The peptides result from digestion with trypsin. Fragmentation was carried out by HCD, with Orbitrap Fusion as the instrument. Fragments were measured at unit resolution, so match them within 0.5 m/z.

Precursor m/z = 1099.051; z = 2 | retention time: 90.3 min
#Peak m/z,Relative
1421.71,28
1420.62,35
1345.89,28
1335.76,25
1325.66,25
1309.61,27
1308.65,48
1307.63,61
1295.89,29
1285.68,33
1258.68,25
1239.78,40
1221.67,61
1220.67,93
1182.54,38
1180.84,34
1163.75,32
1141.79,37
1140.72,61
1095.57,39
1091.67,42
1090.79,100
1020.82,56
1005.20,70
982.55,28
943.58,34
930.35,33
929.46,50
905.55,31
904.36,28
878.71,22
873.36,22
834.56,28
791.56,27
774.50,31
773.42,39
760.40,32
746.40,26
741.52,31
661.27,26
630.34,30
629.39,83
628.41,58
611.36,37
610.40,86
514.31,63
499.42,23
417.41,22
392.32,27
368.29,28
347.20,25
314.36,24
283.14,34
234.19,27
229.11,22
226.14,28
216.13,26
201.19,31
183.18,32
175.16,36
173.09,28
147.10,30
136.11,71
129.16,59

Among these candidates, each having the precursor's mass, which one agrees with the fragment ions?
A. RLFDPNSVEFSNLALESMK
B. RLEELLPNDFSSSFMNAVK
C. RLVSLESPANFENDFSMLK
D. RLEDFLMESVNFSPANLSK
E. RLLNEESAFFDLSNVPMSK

D

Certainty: confident, 99%
Explained peaks: 147.10 = y1, 234.19 = y2, 347.20 = y3, 629.39 = y6, 1163.75 = y11, 514.31 = b4, 661.27 = b5, 905.55 = b7, 1220.67 = b10, 741.52 = b12^2, 982.55 = b17^2, 216.13 = y2-H2O, 129.16 = a1, 746.40 = a6, 630.34 = y6+i, 1221.67 = b10+i